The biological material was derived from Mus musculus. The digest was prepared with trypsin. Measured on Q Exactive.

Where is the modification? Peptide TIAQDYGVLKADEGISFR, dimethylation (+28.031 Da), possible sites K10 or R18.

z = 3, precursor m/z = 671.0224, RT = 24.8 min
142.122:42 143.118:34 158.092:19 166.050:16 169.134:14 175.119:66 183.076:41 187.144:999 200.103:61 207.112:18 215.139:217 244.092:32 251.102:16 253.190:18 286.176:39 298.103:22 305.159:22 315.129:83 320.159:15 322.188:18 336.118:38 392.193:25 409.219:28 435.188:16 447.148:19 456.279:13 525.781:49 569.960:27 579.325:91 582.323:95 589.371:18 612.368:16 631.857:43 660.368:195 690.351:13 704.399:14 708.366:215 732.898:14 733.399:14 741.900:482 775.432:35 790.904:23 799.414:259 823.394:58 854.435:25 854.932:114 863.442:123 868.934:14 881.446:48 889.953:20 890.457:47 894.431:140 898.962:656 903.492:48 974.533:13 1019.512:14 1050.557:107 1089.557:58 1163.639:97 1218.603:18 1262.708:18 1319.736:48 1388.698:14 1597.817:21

The site is K10: TIAQDYGVLK[+28.0313]ADEGISFR. y5 at 579.325, y6 at 708.366 and y8 at 894.431 can be matched with the modification on K10, but not with it on R18.

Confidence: very likely
Labelled peaks: y1-NH3 = 158.092 | y1 = 175.119 | a2 = 187.144 | int AQ = 200.103 | b2 = 215.139 | int QD = 244.092 | b3 = 286.176 | y2-NH3 = 305.159 | int AQD = 315.129 | int YGV = 320.159 | y2 = 322.188 | int DYG = 336.118 | y3-NH3 = 392.193 | y3 = 409.219 | int DYGV = 435.188 | int LK[+28.0313]AD = 456.279 | y9++ = 525.781 | y5 = 579.325 | y10++ = 582.323 | y11++ = 631.857 | y12++ = 660.368 | y6-H2O = 690.351 | y6 = 708.366 | y13-H2O++ = 732.898 | y13-H2O++ iso1 = 733.399 | y13++ = 741.900 | y14-NH3++ = 790.904 | y14++ = 799.414 | y7 = 823.394 | y15-H2O++ = 854.435 | y15-NH3++ = 854.932 | y15++ = 863.442 | y16-H2O++ = 889.953 | y8 = 894.431 | y16++ = 898.962 | y9 = 1050.557 | y10 = 1163.639 | y11 = 1262.708 | y12 = 1319.736 | y14 = 1597.817